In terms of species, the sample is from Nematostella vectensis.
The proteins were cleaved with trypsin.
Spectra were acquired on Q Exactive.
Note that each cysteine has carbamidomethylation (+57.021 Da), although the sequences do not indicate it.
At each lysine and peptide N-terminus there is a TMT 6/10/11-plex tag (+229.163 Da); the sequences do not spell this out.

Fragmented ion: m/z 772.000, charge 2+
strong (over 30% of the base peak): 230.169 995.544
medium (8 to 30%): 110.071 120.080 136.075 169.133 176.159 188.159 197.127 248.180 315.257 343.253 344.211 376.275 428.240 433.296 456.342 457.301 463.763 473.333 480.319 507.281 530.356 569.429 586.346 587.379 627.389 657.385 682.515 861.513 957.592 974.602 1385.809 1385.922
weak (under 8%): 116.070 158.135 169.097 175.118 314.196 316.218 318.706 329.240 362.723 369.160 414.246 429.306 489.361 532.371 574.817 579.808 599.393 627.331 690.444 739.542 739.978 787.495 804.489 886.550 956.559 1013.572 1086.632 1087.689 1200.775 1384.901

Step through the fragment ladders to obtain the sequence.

The precursor at m/z 772.000, charge 2+, has a neutral mass of 1541.985 Da.

y ions in order from the C-terminus, measured from water plus a proton (19.018):
y1 376.275: +357.257 = K(+229.16)
y2 433.296: +57.021 = G
y3 532.371: +99.075 = V
y5 690.444: +158.073 = a mass that would fit A + S, or G + T
y6 804.489: +114.045 = N
y7 861.513: +57.024 = G
y8 974.602: +113.089 = L/I
y9 1087.689: +113.087 = L/I
y10 1200.775: +113.086 = L/I
Going from the last y ion to the whole peptide (MH+): 342.22 = L/I with the terminal +229.16

Stepping through the b ions from the N-terminus, beginning from a proton (1.007):
b1 343.253: +342.246 = L/I with the terminal +229.16
b2 456.342: +113.089 = L/I
b3 569.429: +113.087 = L/I
b4 682.515: +113.086 = L/I
b5 739.542: +57.027 = G

What the steps support is LLLLGN{158.073}VGK; they leave the rest open. L is written for L/I.

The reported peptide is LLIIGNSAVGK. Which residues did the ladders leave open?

SA weighs 158.069, for the gap of 158.073.
The peptide's calculated mass is 1541.991 Da.

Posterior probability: 0.99
Annotated peaks:
* 376.28 = y1
* 433.30 = y2
* 532.37 = y3
* 690.44 = y5
* 804.49 = y6
* 861.51 = y7
* 974.60 = y8
* 1087.69 = y9
* 1200.78 = y10
* 343.25 = b1
* 456.34 = b2
* 569.43 = b3
* 682.52 = b4
* 739.54 = b5
* 956.56 = y8-H2O
* 315.26 = a1